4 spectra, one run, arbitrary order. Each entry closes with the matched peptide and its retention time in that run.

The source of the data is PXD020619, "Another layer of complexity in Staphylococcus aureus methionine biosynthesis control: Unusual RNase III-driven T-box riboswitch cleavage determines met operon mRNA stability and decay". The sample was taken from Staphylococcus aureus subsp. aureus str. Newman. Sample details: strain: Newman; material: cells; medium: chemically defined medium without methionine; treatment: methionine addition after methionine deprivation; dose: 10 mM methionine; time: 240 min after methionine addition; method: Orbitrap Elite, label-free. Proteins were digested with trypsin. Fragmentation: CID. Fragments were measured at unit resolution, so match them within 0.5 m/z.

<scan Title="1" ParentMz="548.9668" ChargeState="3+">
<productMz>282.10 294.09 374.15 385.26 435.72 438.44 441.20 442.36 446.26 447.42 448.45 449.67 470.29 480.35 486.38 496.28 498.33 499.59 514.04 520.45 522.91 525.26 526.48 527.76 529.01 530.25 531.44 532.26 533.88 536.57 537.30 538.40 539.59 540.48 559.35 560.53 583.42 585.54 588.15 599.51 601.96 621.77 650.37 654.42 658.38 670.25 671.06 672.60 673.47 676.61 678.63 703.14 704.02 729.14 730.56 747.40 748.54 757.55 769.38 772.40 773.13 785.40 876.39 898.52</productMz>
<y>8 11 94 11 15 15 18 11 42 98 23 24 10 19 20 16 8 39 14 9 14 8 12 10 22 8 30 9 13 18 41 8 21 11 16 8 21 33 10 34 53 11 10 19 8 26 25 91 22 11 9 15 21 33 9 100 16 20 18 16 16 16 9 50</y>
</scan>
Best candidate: VKEILADEPINEFK 99%
Peak labels: y6 = 747.40; b8 = 898.52; y4 = 537.30; b5 = 583.42; b6 = 654.42; b7 = 769.38; y6 iso1 = 748.54; y8^2 = 496.28; b7^2 = 385.26; b12^2 = 676.61; y2 = 294.09; b4 = 470.29; y5 = 650.37; y7 = 876.39; y4 iso1 = 538.40; b9^2 = 498.33
RT: 73.1 min

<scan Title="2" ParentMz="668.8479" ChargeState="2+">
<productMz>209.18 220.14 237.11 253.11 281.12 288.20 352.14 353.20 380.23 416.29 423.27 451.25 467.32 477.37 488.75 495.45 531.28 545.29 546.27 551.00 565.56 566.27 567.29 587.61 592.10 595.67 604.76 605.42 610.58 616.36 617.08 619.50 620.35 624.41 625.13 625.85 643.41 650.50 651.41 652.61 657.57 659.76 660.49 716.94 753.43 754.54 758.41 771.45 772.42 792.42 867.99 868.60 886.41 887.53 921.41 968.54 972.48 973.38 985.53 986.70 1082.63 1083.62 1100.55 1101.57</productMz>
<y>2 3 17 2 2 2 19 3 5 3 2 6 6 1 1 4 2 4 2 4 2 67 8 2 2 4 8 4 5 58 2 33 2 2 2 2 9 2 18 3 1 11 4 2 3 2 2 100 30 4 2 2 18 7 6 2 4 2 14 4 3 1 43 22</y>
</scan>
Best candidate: VHDVDPEELRK 99%
Peak labels: y6 = 771.45; b5 = 566.27; y9 = 1100.55; y10^2 = 619.50; y6 iso1 = 772.42; y9 iso1 = 1101.57; b3 = 352.14; y7 = 886.41; b2 = 237.11; y8 = 985.53; precursor-18^2 = 659.76; b5 iso1 = 567.29; y7 iso1 = 887.53; b4 = 451.25; b8 = 921.41; y4 = 545.29; y8 iso1 = 986.70; b7 = 792.42; b3 iso1 = 353.20; b2-17 = 220.14; y3 = 416.29; y6-18 = 753.43; y9-18 = 1082.63; a4 = 423.27; y4 iso1 = 546.27; a2 = 209.18
RT: 23.2 min

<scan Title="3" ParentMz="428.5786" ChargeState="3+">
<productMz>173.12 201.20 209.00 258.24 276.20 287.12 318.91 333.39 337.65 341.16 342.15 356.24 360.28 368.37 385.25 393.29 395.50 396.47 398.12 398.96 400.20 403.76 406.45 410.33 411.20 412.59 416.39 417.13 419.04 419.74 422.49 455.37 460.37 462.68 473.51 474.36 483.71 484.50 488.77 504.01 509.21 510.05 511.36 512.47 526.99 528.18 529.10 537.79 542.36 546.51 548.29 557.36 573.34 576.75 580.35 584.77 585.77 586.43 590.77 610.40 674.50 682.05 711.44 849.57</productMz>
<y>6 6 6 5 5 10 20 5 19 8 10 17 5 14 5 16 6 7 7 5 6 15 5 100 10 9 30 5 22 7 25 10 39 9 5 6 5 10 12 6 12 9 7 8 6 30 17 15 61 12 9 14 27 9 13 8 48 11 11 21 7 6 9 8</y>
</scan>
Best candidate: GIKPDVTIDTPK 99%
Peak labels: y4 = 460.37; y5 = 573.34; b6 = 610.40; y6^2 = 337.65; b7^2 = 356.24; y10^2 = 557.36; b7 = 711.44; b5 = 511.36; b4 = 396.47; y6 = 674.50; y3^2 = 173.12
RT: 45.7 min

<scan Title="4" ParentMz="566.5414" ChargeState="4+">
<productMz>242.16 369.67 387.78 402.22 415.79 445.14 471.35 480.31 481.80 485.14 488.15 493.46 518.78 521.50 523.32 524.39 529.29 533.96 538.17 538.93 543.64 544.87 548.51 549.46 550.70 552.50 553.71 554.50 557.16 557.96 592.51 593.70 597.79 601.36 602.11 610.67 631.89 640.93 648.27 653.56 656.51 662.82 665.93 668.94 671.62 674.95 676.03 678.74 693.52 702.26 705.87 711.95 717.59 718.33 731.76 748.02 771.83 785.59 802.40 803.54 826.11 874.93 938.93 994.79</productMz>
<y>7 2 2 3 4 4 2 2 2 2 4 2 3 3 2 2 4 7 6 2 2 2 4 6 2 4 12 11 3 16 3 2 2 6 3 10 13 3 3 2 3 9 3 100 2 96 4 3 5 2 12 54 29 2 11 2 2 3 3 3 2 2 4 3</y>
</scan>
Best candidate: LQEDKGMIELFEHTFGLQK 99%
Peak labels: y17-18^3 = 668.94; y11^2 or y17^3 = 674.95; b12^2 or y18^3 = 717.59; b14^3 = 557.96; y16^3 = 631.89; y9^2 = 553.71; y12^2 = 731.76; y10^2 = 610.67; b2 = 242.16; y6 = 693.52; y4 = 445.14; b7 = 802.40
RT: 128.9 min